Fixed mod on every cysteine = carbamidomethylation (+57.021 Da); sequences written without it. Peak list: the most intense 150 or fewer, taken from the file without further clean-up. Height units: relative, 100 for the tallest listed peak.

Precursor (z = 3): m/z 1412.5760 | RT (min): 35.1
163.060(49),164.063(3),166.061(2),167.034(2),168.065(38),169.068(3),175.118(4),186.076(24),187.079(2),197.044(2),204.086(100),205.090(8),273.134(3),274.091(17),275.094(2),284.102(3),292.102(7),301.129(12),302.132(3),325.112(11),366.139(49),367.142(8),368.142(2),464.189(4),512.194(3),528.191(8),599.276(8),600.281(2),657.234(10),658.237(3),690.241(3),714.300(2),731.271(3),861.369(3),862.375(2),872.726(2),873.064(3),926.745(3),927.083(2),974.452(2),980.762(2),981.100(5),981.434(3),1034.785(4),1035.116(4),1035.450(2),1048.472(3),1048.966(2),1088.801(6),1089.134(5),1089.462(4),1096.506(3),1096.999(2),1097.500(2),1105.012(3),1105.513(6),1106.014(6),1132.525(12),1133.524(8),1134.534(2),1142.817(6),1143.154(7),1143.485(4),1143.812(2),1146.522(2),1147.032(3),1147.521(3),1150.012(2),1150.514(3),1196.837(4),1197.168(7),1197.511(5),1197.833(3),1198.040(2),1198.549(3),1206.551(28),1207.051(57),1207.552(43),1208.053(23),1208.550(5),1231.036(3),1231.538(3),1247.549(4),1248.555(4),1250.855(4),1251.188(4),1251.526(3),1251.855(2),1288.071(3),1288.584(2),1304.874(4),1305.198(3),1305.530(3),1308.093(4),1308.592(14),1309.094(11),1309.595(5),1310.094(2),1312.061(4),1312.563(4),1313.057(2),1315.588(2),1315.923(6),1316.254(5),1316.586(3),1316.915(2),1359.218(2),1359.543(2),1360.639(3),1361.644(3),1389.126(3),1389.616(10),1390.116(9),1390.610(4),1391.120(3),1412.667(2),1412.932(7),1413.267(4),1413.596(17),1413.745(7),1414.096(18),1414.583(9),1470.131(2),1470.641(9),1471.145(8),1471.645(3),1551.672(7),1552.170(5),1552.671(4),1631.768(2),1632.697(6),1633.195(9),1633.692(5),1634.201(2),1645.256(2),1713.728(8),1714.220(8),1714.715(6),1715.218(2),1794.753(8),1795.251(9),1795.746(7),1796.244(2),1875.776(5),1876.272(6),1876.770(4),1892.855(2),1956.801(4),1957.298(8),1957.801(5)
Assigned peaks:
y1+ 175.118
y5+ 599.276
y6+ 714.300
y7+ 861.369
y8+ 974.452
y10+ 1132.525
y11+ 1247.549
y12+ 1360.639
y15+ 1631.768
b2+ 301.129
b3+ 464.189
a2+ 273.134
oxonium HexNAc-2H2O 168.065
oxonium HexNAc-H2O 186.076
oxonium HexNAc 204.086
oxonium HexHexNAc 366.139
oxonium Hex2HexNAc 528.191
Y0++ 1105.012
Y1++ 1206.551
Y2++ 1308.093
Y3++ 1389.126
Y4++ 1470.131
oxonium HexNAc-2H2O 13C 169.068
oxonium HexNAc-H2O 13C 187.079
oxonium HexNAc 13C 205.090
b2+ 13C 302.132
oxonium HexHexNAc 13C 367.142
oxonium HexHexNAc 13C2 368.142
y5+ 13C 600.281
y7+ 13C 862.375
Y0++ 13C 1105.513
Y0++ 13C2 1106.014
y10+ 13C 1133.524
y10+ 13C2 1134.534
Y1++ 13C 1207.051
Y1++ 13C2 1207.552
Y1++ 13C3 1208.053
y11+ 13C 1248.555
y12+ 13C 1361.644
Peptide: YHYNGTLLDGTLFDSSYSR carrying about 2027 Da of N-glycan of unsettled composition (strong, 90%)
Precursor neutral mass: 4234.706 Da

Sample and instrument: For digestion, trypsin was used. Peptide fragmentation: HCD.